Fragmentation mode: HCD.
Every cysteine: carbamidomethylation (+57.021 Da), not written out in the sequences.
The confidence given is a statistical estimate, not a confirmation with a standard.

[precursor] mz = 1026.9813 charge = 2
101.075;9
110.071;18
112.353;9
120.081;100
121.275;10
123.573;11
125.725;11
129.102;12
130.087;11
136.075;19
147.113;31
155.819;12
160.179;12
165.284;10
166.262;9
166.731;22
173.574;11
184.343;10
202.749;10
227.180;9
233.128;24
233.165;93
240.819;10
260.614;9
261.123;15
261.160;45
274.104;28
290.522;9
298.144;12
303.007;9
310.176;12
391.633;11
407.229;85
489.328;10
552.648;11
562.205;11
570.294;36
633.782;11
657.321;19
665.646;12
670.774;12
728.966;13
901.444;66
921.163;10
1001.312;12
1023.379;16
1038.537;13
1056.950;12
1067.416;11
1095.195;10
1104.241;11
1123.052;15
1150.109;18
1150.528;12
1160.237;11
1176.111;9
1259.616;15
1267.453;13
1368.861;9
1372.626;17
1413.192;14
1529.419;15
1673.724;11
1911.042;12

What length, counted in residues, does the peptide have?
Length: 17 residues.

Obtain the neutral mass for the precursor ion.
Applying (m/z − 1.00728) × 2 yields 2051.948 Da.

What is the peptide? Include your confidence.
FLTGDFNGWNPFSYPYK (prob. 99%)

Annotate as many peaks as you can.
120.081: imm F, 233.165: a2, 407.229: y3, 901.444: y7, 261.160: b2, 570.294: y4, 147.113: y1, 274.104: internal-TGD, 233.128: internal-YP-CO, 136.075: imm Y, 657.321: y5, 1372.626: y11, 261.123: internal-YP, 129.102: y1-H2O, 310.176: y2, 130.087: y1-NH3, 1673.724: y14-H2O